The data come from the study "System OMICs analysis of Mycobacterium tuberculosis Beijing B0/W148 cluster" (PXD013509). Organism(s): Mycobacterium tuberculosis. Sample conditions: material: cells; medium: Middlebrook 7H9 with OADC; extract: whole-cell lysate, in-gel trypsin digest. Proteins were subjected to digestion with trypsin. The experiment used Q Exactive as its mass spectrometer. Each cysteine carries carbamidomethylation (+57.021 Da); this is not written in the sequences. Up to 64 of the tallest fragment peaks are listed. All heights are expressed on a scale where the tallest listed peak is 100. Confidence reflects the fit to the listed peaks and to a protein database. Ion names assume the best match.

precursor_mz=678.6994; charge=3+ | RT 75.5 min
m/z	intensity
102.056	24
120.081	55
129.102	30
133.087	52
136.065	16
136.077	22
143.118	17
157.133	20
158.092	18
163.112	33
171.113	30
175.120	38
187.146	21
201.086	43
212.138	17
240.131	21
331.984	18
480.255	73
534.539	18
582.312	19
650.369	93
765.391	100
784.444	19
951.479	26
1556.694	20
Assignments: [(175.12, "y1 +R"), (480.26, "y4 +FTG"), (650.37, "y6 +GI"), (765.39, "y7 +D"), (951.48, "y9 +SV"), (171.11, "b2 +LG"), (784.44, "b9"), (158.09, "y1-NH3"), (143.12, "a2"), (201.09, "int AE"), (102.06, "Imm-E"), (120.08, "Imm-F")]
Possible sequences: {"LGLTGALGTVAESVDGIFTGR": "probable"}
Mods: none
Molecular formula: C89H148N24O30
Monoisotopic mass: 2033.0793 Da
Explained intensity: 64%
Protein match: Phosphoserine phosphatase SerB1 (serB1, P9WGJ3)
Residues: 183-203